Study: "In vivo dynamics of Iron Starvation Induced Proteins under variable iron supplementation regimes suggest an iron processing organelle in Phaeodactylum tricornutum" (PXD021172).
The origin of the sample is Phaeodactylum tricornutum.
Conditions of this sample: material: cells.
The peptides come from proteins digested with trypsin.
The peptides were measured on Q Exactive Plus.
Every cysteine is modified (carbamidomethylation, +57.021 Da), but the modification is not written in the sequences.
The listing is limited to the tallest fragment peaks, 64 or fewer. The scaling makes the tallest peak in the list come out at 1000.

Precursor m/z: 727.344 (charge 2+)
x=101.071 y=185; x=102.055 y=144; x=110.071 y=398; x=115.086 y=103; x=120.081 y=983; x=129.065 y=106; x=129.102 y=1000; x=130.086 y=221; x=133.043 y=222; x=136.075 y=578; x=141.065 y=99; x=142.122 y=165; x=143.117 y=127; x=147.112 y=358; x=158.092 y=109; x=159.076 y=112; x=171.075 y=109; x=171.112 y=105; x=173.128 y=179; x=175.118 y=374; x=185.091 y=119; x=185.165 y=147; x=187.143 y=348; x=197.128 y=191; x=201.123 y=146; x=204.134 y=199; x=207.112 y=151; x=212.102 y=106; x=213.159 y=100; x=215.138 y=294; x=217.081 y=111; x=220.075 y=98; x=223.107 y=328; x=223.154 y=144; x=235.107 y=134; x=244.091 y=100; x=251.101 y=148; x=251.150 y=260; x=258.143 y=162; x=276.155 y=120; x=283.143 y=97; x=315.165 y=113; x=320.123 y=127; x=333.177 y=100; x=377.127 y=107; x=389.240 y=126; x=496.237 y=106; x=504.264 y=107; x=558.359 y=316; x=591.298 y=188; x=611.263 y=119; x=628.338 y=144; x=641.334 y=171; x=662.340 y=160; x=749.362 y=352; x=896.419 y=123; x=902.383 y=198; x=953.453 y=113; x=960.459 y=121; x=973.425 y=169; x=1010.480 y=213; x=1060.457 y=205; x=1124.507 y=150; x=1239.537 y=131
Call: LTDNGGFSASDIEK - 0.99
PTMs: none
Formula: C61H96N16O25
Bond coverage: 12 of 13
Source protein: protein-ribulosamine 3-kinase (PHATRDRAFT_26375, B7FVD8)
Species: Phaeodactylum tricornutum
What each peak is: y(1)-18 (129.102) | imm(F) (120.081) | y(1) (147.112) | y(7) (749.362) | a(2) (187.143) | b(2) (215.138) | y(1)-17 (130.086) | y(10) (1010.480) | b(2)-18 (197.128) | y(5) (591.298) | y(2)-18 (258.143) | y(6) (662.340) | y(11) (1124.507) | imm(E) (102.055) | y(12) (1239.537) | y(3) (389.240) | y(8) (896.419) | y(2) (276.155) | y(12)-18^2 (611.263) | y(9) (953.453) | y(4) (504.264)
Likely interfering peptide: FSCSAGSFDYEGK, 2+, precursor 727.80. Ions: y(2) (204.134) | b(2) (235.107) | y(3) (333.177) | y(4) (496.237) | y(8) (902.383) | y(9) (973.425) | y(10) (1060.457)